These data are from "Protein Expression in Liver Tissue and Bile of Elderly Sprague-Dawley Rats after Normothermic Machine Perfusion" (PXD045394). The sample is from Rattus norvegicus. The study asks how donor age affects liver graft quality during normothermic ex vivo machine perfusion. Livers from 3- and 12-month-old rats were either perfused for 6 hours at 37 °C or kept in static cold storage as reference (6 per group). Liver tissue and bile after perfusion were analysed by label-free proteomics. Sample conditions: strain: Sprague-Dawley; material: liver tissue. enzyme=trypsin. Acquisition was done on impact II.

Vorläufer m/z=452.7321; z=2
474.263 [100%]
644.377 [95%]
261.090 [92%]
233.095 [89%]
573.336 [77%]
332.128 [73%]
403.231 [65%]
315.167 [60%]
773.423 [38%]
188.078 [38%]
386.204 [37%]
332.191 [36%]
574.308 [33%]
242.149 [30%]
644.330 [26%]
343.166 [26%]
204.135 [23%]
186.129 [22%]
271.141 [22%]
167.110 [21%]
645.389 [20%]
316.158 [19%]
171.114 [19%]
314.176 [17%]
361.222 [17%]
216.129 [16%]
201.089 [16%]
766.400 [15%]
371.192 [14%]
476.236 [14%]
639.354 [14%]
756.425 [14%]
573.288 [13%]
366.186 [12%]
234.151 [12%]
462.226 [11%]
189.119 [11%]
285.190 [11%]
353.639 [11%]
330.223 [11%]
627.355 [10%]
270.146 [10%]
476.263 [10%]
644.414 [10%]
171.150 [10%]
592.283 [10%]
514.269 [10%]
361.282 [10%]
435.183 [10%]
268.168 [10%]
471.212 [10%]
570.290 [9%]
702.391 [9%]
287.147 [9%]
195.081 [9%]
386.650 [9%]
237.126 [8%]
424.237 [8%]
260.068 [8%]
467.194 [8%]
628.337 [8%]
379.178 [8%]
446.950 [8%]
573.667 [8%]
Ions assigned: y2+ +GK (204.135) | y3+ +Q (332.191) | y4+ +A (403.231) | y5+ +A (474.263) | y6+ +V (573.336) | y7+ +A (644.377) | y8+ +E (773.423) | b2+ +ME (261.090) | b3+ +A (332.128) | y3-NH3+ (315.167) | y4-NH3+ (386.204) | y7-NH3+ (627.355) | y7-NH3++ (314.176) | a2+ (233.095) | AV internal (171.114) | EA internal (201.089) | AVA internal (242.149) | AAQ internal (271.141) | EAVA internal (371.192)
Suggested sequence: MEAVAAQGK
Match confidence: 99%
Other candidates: nothing close
Modifications: none
Elemental formula: C37H65N11O13S
Mass error: +1.4 ppm
Bond coverage: 7 of 8
Measured neutral mass: 903.450 Da
Peptide ends: one end was not made by the enzyme
Order taken from the database: G8-K9